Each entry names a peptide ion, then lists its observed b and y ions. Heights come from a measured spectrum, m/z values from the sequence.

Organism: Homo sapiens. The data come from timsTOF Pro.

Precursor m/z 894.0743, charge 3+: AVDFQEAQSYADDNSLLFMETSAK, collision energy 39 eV
[
• '305.182' '19' = y3
• '406.230' '58' = y4
• '433.208' '36' = b4
• '463.736' '94' = y8++
• '535.272' '64' = y5
• '561.267' '65' = b5
• '666.313' '81' = y6
• '690.309' '61' = b6
• '761.346' '100' = b7
• '813.381' '68' = y7
• '889.405' '67' = b8
• '926.465' '72' = y8
• '960.438' '33' = y17++
• '976.437' '37' = b9
• '1039.549' '79' = y9
• '1060.478' '56' = y19++
• '1126.581' '69' = y10
• '1139.500' '7' = b10
• '1210.537' '60' = b11
• '1325.564' '43' = b12
• '1355.651' '26' = y12
• '1440.591' '45' = b13
]

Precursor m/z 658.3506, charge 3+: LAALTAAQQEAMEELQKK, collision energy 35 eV
[
• '453.242' '97' = y7++
• '612.372' '81' = b7
• '645.393' '10' = y5
• '716.859' '92' = y12++
• '802.901' '100' = y14++
• '894.962' '34' = y16++
• '905.476' '54' = y7
• '1432.710' '40' = y12
• '1503.747' '7' = y13
]

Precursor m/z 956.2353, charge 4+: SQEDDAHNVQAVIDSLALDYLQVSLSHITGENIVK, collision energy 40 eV
[
• '562.734' '67' = b10++
• '598.252' '70' = b11++
• '647.787' '71' = b12++
• '760.420' '30' = y7
• '761.842' '54' = b14++
• '762.923' '58' = y14++
• '805.358' '80' = b15++
• '819.465' '66' = y15++
• '897.419' '73' = b17++
• '958.510' '76' = y17++
• '996.402' '22' = b9
• '1010.563' '8' = y9
• '1011.474' '95' = b19++
• '1015.052' '23' = y18++
• '1050.570' '66' = y19++
• '1097.595' '90' = y10
• '1150.628' '100' = y21++
• '1195.497' '9' = b11
• '1208.142' '77' = y22++
• '1210.679' '84' = y11
• '1264.684' '85' = y23++
• '1297.711' '27' = y12
• '1349.737' '25' = y25++
• '1396.779' '16' = y13
• '1407.650' '32' = b13
]

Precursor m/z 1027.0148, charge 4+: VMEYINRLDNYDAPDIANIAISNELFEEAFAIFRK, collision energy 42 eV
[
• '624.806' '59' = b10++
• '706.337' '66' = b11++
• '799.369' '100' = b13++
• '850.936' '63' = y14++
• '907.478' '82' = y15++
• '942.996' '61' = y16++
• '981.552' '73' = y8
• '999.538' '71' = y17++
• '1019.534' '82' = b8
• '1056.560' '36' = y18++
• '1092.078' '79' = y19++
• '1111.033' '68' = b19++
• '1146.552' '52' = b20++
• '1203.094' '57' = b21++
• '1248.604' '27' = b10
• '1254.660' '71' = y22++
• '1411.667' '40' = b11
]

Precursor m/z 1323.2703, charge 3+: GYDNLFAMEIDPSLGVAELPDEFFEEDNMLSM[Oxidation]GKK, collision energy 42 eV
[
• '450.162' '83' = b4
• '563.246' '67' = b5
• '710.314' '69' = b6
• '781.352' '100' = b7
• '912.392' '22' = b8
• '924.464' '55' = y8
• '1041.435' '50' = b9
• '1123.503' '96' = y19++
• '1154.519' '74' = b10
• '1350.133' '68' = y24++
]